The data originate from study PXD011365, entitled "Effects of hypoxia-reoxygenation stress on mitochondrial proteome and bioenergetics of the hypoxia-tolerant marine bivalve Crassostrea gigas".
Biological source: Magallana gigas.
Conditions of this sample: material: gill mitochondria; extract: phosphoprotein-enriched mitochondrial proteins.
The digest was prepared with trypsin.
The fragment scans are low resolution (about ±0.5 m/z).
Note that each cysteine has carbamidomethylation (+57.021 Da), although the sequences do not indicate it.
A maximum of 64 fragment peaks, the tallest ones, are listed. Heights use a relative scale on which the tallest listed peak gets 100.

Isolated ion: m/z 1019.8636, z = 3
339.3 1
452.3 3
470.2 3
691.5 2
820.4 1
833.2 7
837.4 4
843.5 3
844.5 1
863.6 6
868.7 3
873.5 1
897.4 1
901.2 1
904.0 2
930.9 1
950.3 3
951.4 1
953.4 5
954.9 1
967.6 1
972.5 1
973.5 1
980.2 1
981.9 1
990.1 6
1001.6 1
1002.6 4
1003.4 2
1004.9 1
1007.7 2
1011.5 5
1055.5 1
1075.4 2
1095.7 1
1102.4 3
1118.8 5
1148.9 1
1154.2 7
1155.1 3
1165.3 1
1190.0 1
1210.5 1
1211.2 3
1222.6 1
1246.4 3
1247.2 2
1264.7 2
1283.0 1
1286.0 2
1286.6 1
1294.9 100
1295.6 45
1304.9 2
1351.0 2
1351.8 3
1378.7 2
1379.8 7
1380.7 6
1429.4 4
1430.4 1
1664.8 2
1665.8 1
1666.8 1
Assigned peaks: b5-H2O = 452.3 | b5 = 470.2 | y14(2+) = 833.2 | y7 = 843.5 | y7+i = 844.5 | y25(3+) = 863.6 | y15(2+) = 868.7 | y18(2+) = 990.1 | y20(2+) = 1075.4 | y22(2+) = 1154.2 | y24(2+) = 1246.4 | y25(2+) = 1294.9 | y11 = 1351.8 | y27(2+) = 1379.8 | y28(2+) = 1429.4 | y14 = 1664.8 | y14+i = 1665.8
Suggested sequence: LSVGLPALASIGATAAPTDESYEPSVYHIK (firm)
Calculated mass: 3056.5706 Da
Error: -0.5 ppm
Backbone bonds with an ion: 11 of 29
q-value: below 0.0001